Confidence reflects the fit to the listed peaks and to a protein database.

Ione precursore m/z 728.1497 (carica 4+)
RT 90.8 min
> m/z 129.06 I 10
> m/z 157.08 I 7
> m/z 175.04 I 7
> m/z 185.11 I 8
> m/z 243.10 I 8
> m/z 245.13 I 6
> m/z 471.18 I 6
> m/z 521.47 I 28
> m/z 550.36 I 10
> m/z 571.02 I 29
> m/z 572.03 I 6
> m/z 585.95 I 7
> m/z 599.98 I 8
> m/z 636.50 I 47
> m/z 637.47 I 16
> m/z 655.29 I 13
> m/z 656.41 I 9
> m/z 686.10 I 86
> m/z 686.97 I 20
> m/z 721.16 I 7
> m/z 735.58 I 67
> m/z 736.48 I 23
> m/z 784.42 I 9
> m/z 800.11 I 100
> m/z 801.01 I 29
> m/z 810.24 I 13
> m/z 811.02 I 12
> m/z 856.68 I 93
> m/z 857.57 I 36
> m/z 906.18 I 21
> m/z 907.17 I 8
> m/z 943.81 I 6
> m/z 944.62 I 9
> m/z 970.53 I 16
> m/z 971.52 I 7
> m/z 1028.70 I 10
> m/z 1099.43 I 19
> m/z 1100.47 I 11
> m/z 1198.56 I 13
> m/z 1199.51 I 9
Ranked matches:
1. ALKDAGVEADEVLEVVMVGGSTRVPLVR (0.99)
Calculated mass: 2908.5692 Da; Precursor error: +0.2 ppm; Explained intensity: 73%; Backbone bonds with an ion: 12 of 27; Stretches of unproven order: A1-L2, K3-V7, A9-E11, G19-V24, P25-V27
Ion assignments: y1 (175.04), b2 (185.11), y4++ (243.10), a5 (471.18), y10++ (521.47), b11++ (550.36), y11++ (571.02), b12++ (599.98), y12++ (636.50), b7 (655.29), y13++ or y19+++ (686.10), b14++ (721.16), y14++ (735.58), b8 (784.42), y15++ (800.11), y16++ (856.68), y17++ (906.18), b10 or y18++ (970.53), b11 (1099.43), b11 isotope (1100.47), b12 (1198.56), b12 isotope (1199.51)

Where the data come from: The proteins had been digested by trypsin. MS2 spectra: HCD, acquired on Orbitrap Fusion. The fragment scans are low resolution (about ±0.5 m/z).